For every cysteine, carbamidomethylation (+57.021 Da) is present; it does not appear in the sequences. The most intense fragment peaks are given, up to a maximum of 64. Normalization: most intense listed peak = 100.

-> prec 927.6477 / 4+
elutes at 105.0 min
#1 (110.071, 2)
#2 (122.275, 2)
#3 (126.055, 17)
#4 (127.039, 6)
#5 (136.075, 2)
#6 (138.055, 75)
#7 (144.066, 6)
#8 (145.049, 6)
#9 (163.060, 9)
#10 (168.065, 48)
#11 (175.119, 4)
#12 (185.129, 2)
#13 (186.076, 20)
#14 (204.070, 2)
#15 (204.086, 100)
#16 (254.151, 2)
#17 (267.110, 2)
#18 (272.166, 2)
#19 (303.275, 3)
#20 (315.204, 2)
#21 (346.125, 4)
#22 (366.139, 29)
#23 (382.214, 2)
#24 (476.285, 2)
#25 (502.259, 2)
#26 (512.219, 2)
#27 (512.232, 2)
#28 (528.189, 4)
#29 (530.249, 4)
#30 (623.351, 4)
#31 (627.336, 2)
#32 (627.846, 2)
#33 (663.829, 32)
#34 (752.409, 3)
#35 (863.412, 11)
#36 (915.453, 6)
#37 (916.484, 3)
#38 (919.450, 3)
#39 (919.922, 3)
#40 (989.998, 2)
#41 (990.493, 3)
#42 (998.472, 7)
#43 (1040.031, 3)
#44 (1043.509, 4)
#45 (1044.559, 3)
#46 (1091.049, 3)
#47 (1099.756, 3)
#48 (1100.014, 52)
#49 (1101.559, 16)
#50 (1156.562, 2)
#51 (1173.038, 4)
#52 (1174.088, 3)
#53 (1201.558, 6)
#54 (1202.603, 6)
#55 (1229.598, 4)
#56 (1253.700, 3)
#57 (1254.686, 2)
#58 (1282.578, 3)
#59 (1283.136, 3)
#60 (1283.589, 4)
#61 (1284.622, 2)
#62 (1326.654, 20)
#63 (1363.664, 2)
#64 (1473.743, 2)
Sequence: HENTSSSPIQYEFSLTR, glycosylated (about 1712 Da of glycan, composition uncertain), 0.90
Precursor neutral mass: 3706.562 Da
Peak annotations: [(175.119, "y1"), (476.285, "y4"), (623.351, "y5"), (752.409, "y6"), (915.453, "y7"), (1043.509, "y8"), (627.336, "y10²⁺"), (267.110, "b2"), (138.055, "ox HexNAc fragment"), (144.066, "ox HexNAc fragment"), (168.065, "ox HexNAc-2H2O"), (186.076, "ox HexNAc-H2O"), (204.086, "ox HexNAc"), (366.139, "ox HexHexNAc"), (528.189, "ox Hex2HexNAc"), (998.472, "Y0²⁺"), (1100.014, "Y1²⁺"), (1173.038, "Y1+Fuc²⁺"), (1201.558, "Y2²⁺"), (1282.578, "Y3²⁺"), (110.071, "H immonium"), (136.075, "Y immonium")]

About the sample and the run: Sample from Homo sapiens. Sample details: material: brain tissue; clinical group: idiopathic Parkinson's disease. Enzymatic digestion was performed using trypsin. Instrument = Q Exactive HF; fragmentation = HCD.